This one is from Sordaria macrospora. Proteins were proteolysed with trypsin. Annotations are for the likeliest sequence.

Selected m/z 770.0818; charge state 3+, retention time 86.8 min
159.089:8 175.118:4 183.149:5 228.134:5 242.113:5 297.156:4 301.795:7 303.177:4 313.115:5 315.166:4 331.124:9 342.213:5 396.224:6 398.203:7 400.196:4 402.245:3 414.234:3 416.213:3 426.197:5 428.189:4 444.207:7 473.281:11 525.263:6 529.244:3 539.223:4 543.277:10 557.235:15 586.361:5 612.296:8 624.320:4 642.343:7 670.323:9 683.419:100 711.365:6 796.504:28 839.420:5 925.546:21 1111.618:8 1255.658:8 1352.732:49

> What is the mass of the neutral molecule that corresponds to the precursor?
Applying (m/z − 1.00728) × 3 yields 2307.224 Da.

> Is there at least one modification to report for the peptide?
Nope.

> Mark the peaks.
159.09 = immonium W, 175.12 = y1, 228.13 = internal NI, 242.11 = internal PGS, 297.16 = internal SNI-18, 303.18 = y2, 313.12 = b3-18, 315.17 = internal SNI, 331.12 = b3, 342.21 = y6(2+), 402.25 = y3, 414.23 = internal SNIV, 416.21 = a4, 426.20 = b4-18, 428.19 = internal PGSW, 444.21 = b4, 473.28 = y4, 525.26 = b5-18, 543.28 = b5, 557.24 = internal PGSWE, 586.36 = y5, 642.34 = b6, 683.42 = y6, 796.50 = y7, 839.42 = b8-18, 925.55 = y8, 1111.62 = y9, 1352.73 = y12

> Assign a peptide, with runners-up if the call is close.
ESNIVVQSVPGSWELPIAVQR
Estimated confidence: 99%

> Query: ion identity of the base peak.
That's y6 at m/z 683.419, in other words the last 6 residues (PIAVQR), charge 1+.

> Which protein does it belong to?
6,7-dimethyl-8-ribityllumazine synthase (SMACR_04237, A0A8S8ZM58), residues 49 to 69.